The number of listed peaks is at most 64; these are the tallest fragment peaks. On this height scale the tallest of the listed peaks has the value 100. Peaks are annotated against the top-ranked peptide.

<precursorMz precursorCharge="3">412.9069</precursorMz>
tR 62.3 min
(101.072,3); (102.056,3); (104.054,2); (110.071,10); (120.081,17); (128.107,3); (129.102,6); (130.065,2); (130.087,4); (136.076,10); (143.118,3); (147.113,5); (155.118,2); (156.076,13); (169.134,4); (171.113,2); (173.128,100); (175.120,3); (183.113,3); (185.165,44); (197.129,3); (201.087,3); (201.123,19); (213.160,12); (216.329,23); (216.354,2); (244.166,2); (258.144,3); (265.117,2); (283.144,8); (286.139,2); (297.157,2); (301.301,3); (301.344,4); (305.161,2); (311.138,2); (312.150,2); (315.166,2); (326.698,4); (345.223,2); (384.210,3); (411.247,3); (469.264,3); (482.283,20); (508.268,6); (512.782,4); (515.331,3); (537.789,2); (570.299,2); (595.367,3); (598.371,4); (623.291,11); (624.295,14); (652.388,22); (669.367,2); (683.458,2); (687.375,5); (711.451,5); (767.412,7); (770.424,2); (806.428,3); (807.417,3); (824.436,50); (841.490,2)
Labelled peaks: 110.071 imm. H, 156.076 y1, 185.165 a2, 213.160 b2, 258.144 internal SIG, 286.139 internal IGD, 326.698 y6^2, 384.210 y7^2, 411.247 y3, 469.264 y9^2, 482.283 y4, 512.782 y10^2, 595.367 y5, 652.388 y6, 767.412 y7, 806.428 y8-18, 807.417 y8-17, 824.436 y8
Match: VLSIGDGIARVH
Certainty: very high, 99%
Alternatives: none
Modified residues: none
Formula: C54H93N17O16
Theoretical neutral mass: 1235.6986 Da
Error: +0.2 ppm
Matched intensity: 40%
Bond coverage: 9 of 11
Protein: ATP synthase F(1) complex subunit alpha, mitochondrial (Atp5f1a, Q03265)
Position in protein: 74-85
Protein's organism: Mus musculus
Termini: one end was not made by the enzyme
Order not shown by the fragments: V1-L2, R10-V11

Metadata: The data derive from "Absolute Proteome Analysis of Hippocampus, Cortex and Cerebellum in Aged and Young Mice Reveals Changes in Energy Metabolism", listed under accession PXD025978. The specimen is from Mus musculus. Sample conditions: strain: C57BL/10J; extract: SDS lysate, MED FASP LysC and trypsin digest. Protease: trypsin. Mass spectrometer: Q Exactive HF. Fragmentation method: HCD.